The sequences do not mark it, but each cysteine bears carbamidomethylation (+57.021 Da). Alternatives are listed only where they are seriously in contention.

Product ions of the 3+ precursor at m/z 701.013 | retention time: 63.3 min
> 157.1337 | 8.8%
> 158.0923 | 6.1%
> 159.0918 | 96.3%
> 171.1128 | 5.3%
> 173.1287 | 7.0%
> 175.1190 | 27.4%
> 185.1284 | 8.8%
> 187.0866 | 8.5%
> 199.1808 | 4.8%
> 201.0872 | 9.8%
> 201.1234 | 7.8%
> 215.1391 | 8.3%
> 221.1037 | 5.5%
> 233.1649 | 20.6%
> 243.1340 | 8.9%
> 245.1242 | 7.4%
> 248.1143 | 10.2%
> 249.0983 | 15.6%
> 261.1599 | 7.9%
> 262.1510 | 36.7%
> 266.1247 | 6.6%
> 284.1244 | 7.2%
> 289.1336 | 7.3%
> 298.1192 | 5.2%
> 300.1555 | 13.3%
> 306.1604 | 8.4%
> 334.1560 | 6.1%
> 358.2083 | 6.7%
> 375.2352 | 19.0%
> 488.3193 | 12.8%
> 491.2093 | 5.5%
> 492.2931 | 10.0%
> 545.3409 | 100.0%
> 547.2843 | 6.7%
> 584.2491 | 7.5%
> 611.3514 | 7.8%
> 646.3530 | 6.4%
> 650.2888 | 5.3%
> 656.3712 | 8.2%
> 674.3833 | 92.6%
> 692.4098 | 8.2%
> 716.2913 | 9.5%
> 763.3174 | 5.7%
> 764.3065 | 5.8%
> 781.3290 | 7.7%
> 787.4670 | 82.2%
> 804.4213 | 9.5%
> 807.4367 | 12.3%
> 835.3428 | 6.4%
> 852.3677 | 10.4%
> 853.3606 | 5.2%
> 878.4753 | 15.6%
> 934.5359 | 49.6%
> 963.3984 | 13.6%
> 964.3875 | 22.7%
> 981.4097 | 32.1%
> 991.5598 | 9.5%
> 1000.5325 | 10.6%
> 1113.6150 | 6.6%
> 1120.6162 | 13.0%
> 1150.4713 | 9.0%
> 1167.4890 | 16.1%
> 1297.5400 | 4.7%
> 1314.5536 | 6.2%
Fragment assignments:
- y(1), 175.1190
- y(2), 262.1510
- y(3), 375.2352
- y(4), 488.3193
- y(5), 545.3409
- y(6), 674.3833
- y(7), 787.4670
- y(8), 934.5359
- y(9), 1120.6162
- b(2), 266.1247
- b(6), 650.2888
- b(7), 781.3290
- b(8), 852.3677
- b(9), 981.4097
- b(9)++, 491.2093
- b(10), 1167.4890
- b(10)++, 584.2491
- b(11), 1314.5536
- y(1)-NH3, 158.0923
- y(2)-NH3, 245.1242
- y(3)-NH3, 358.2083
- y(6)-H2O, 656.3712
- b(2)-H2O, 248.1143
- b(2)-NH3, 249.0983
- b(7)-H2O, 763.3174
- b(7)-NH3, 764.3065
- b(8)-NH3, 835.3428
- b(9)-H2O, 963.3984
- b(9)-NH3, 964.3875
- b(10)-NH3, 1150.4713
- b(11)-NH3, 1297.5400
- GL internal, 171.1128
- LS-CO internal, 173.1287
- AE internal, 201.0872
- LS internal, 201.1234
- IE-CO internal, 215.1391
- FI-CO internal, 233.1649
- IE internal, 243.1340
- FI internal, 261.1599
- PGE internal, 284.1244
- IEG internal, 300.1555
- WF-CO internal, 306.1604
- WF internal, 334.1560
- imm(W), 159.0918
Peptide candidates:
1) QHPGETMAEWFIEGLLSR: 0.99
Elemental formula: C94H141N25O28S | Monoisotopic mass: 2100.0099 Da | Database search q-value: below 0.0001 | Protein: Zinc carboxypeptidase (VSAL_II0079, B6EQ65) | Protein's organism: Aliivibrio salmonicida | Residues the ladder does not order: Q1-H2, P3-T6

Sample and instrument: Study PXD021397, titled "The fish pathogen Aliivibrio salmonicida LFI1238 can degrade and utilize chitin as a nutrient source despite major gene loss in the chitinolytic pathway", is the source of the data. The sample was prepared from Aliivibrio salmonicida LFI1238. Sample details: strain: LFI1238; medium: minimal medium with 1% beta-chitin as sole carbon source; time: mid-exponential phase. The proteins had been digested by trypsin. Precursors were fragmented using HCD; instrument: Q Exactive.